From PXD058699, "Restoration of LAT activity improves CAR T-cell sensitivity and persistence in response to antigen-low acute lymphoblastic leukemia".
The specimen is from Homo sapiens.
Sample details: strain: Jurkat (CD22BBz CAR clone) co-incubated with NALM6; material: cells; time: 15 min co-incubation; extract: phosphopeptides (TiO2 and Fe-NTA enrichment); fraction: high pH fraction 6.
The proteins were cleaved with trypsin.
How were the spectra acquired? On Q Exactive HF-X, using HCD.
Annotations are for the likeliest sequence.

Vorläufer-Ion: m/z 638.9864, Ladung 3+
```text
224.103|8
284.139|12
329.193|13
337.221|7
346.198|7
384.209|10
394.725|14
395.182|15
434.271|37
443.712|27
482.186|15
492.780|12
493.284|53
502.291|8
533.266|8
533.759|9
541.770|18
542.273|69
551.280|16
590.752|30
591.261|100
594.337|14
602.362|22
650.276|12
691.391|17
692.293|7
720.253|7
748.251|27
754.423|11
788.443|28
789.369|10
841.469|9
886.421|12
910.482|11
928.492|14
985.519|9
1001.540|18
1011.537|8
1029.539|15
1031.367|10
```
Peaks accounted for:
329.193,y3 +PGR
789.369,y7
395.182,y7++
886.421,y8 +P
443.712,y8++
754.423,b7
841.469,b8 +S
928.492,b9 +S
1029.539,b10 +T
594.337,y6-H3PO4
691.391,y7-H3PO4
346.198,y7-H3PO4++
788.443,y8-H3PO4
394.725,y8-H3PO4++
910.482,b9-H2O
1011.537,b10-H2O
1001.540,a10
Candidates, best first:
1) LRELAGNSSTPPPVS(ph)PGR (confidence 0.90)
Formula: C78H132N25O29P | Calculated mass: 1913.9360 Da | Mass error: +0.7 ppm | Intensity explained: 32% | Cleavages seen: 6 of 17 | Protein match: B-cell lymphoma/leukemia 11B (BCL11B, Q9C0K0) | Residues: 367-384 | Organism: Homo sapiens | Observed mass: 1913.937 Da | Residues whose order the peaks leave open: L1-N7, P12-S15, P16-R18